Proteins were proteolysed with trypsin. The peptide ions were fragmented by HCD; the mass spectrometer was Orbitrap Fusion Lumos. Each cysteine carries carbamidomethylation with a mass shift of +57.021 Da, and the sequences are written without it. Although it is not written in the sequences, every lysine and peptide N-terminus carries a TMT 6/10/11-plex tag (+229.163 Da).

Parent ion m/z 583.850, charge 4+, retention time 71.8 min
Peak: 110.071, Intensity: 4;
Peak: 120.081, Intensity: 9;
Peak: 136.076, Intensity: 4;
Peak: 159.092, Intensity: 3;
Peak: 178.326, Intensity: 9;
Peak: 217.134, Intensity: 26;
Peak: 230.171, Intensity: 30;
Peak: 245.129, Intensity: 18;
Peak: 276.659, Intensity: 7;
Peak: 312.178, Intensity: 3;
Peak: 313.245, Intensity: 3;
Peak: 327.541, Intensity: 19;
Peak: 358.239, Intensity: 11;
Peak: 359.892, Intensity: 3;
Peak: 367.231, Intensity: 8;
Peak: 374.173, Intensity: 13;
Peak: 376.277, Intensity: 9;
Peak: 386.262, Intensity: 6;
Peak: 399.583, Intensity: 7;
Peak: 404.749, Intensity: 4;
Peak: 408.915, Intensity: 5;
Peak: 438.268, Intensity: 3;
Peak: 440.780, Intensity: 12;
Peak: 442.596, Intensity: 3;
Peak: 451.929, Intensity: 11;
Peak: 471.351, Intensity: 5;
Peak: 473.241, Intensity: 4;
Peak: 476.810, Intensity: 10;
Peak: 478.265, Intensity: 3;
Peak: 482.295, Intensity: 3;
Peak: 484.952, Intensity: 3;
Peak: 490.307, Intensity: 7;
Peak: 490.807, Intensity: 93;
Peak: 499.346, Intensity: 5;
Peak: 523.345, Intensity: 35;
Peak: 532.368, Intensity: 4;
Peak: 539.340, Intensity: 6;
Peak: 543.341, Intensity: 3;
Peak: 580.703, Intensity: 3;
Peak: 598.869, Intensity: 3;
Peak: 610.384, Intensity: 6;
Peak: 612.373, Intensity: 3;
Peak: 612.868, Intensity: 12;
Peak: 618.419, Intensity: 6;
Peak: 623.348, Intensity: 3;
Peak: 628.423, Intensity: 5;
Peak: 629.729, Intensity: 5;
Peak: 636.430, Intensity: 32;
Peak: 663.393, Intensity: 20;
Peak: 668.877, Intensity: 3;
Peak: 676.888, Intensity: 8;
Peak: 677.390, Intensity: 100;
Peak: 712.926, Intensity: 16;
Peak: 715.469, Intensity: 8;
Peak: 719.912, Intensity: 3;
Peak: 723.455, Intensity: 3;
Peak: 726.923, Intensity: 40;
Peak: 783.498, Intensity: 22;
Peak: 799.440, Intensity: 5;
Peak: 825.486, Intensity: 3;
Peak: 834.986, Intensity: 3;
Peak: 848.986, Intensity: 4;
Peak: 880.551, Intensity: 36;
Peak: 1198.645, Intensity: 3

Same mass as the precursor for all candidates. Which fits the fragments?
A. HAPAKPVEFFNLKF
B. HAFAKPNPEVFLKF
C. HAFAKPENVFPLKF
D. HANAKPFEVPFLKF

It's D: HANAKPFEVPFLKF. Matched ions (b and y): 5 for A, 8 for B, 12 for C and 20 for D.

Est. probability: 0.99
Labelled peaks: [(523.345, "y2 +KF"), (636.430, "y3 +L"), (783.498, "y4 +F"), (880.551, "y5 +P"), (440.780, "y5++"), (367.231, "b1 +H"), (438.268, "b2 +A"), (276.659, "b3++ +N"), (623.348, "b4 +A"), (312.178, "b4++"), (490.807, "b5++ +K"), (327.541, "b5+++"), (359.892, "b6+++ +P"), (612.868, "b7++ +F"), (408.915, "b7+++"), (677.390, "b8++ +E"), (451.929, "b8+++"), (726.923, "b9++ +V"), (484.952, "b9+++"), (848.986, "b11++ +PF"), (618.419, "y3-H2O"), (482.295, "b5-NH3++"), (668.877, "b8-NH3++"), (217.134, "int(PF-CO)"), (245.129, "int(PF)"), (374.173, "int(PFE)"), (471.351, "int(LK)"), (473.241, "int(PFEV)"), (715.469, "int(PFLK)"), (110.071, "imm. H"), (120.081, "imm. F"), (230.171, "intact tag")]